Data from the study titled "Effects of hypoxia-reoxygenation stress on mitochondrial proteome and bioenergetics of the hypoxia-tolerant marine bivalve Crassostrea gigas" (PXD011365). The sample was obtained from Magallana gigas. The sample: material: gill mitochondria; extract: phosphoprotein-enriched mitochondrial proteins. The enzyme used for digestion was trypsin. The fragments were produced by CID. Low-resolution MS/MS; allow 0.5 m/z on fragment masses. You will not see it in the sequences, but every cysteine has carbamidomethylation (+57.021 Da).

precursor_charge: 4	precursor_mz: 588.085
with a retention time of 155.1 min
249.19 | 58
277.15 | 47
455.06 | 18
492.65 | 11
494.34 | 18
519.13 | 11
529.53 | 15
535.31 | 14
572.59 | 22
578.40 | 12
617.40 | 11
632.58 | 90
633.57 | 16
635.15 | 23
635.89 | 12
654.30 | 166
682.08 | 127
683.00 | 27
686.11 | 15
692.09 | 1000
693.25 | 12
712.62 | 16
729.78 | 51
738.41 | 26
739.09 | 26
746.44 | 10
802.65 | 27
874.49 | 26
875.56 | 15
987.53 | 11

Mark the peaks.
{"a2": 249.19, "b2": 277.15, "y11^2+": 632.58, "y17^3+": 635.15, "y18^3+": 654.30, "y12^2+": 682.08, "y19^3+": 692.09, "b8": 874.49, "b8 iso1": 875.56}

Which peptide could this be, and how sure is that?
YLLGGIEQLVGNVHKEELLPK
Probability: 0.99

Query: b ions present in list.
b2 and b8.

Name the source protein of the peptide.
Eukaryotic translation initiation factor 5 (CGI_10013849, K1Q8L9), residues 323 to 343; number of other genes with the same peptide: 1.

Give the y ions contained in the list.
y11, y12, y17, y18 and y19.

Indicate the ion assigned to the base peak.
Assignment for m/z 692.09: y19^3+, i.e. the last 19 residues (LGGIEQLVGNVHKEELLPK), charge 3+.